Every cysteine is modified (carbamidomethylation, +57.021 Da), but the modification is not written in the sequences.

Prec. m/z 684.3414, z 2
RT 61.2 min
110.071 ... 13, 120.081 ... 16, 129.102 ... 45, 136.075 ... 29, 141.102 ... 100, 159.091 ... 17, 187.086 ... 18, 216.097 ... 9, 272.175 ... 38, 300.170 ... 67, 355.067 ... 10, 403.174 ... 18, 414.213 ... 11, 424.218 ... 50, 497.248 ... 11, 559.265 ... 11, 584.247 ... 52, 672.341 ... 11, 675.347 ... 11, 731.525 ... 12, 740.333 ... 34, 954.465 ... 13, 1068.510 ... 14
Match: LWNTLGVCK[GG]Y (prob. 99%)
Mods: a diglycine remnant of ubiquitin on K9
Formula: C62H94N16O17S
Calculated mass: 1366.6704 Da
Mass error: -1.5 ppm
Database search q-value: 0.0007
Taxon: Mus musculus
Neutral mass: 1366.668 Da
Cleavage: one end was not made by the enzyme
Assigned peaks: imm(Y) 136.075 | imm(W) 159.091 | internal-NT 216.097 | a2 272.175 | b2 300.170 | internal-CK[GG] 403.174 | b3 414.213 | y2 424.218 | b4-H2O 497.248 | internal-GVCK[GG] 559.265 | y3 584.247 | y5 740.333 | y7 954.465 | y8 1068.510

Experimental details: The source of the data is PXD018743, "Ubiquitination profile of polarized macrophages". The sample was prepared from Mus musculus. Recorded for this sample: material: macrophages; treatment: lipopolysaccharide; extract: K-ε-GG ubiquitin remnant peptide enrichment. Protein digestion was performed with trypsin. Measured on Q Exactive (HCD).